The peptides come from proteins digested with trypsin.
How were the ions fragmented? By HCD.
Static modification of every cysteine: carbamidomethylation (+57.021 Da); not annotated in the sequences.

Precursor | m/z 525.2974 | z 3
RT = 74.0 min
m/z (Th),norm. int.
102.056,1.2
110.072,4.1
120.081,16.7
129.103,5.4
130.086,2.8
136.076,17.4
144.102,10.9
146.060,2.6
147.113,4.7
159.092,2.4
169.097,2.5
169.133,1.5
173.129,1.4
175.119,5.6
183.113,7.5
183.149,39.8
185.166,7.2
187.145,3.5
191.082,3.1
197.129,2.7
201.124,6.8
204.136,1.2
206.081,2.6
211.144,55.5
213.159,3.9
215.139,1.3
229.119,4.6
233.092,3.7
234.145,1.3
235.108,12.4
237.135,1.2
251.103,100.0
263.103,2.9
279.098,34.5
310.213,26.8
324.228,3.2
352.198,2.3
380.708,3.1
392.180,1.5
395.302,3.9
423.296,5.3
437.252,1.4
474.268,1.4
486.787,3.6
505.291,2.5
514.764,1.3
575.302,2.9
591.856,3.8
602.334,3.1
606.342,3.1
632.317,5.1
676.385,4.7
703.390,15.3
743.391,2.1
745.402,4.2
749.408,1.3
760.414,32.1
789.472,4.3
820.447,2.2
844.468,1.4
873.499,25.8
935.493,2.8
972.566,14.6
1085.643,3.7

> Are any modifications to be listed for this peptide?
No, nothing to report.

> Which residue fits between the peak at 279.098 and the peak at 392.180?
The observed gap, 113.082, agrees with the residue mass of leucine or isoleucine (L/I), 113.084.

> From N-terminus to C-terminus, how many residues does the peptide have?
Residues: 14.

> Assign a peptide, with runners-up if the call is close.
DYLPLVLGPTAMRK (99%)

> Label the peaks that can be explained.
y1-H2O = 129.103, y1-NH3 = 130.086, Y immonium = 136.076, y1 = 147.113, internal-LP-CO = 183.149, internal-LV-CO = 185.166, internal-LP = 211.144, internal-LV = 213.159, a2 = 251.103, b2 = 279.098, internal-PLV = 310.213, internal-LPL = 324.228, y6²⁺ = 352.198, y7²⁺ = 380.708, b3 = 392.180, internal-LPLV = 423.296, y8²⁺ = 437.252, y9²⁺ = 486.787, y4 = 505.291, y11²⁺ = 591.856, y5 = 606.342, y6 = 703.390, y7-NH3 = 743.391, y7 = 760.414, y8 = 873.499, y9 = 972.566, y10 = 1085.643

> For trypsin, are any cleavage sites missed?
missed=1; after R13.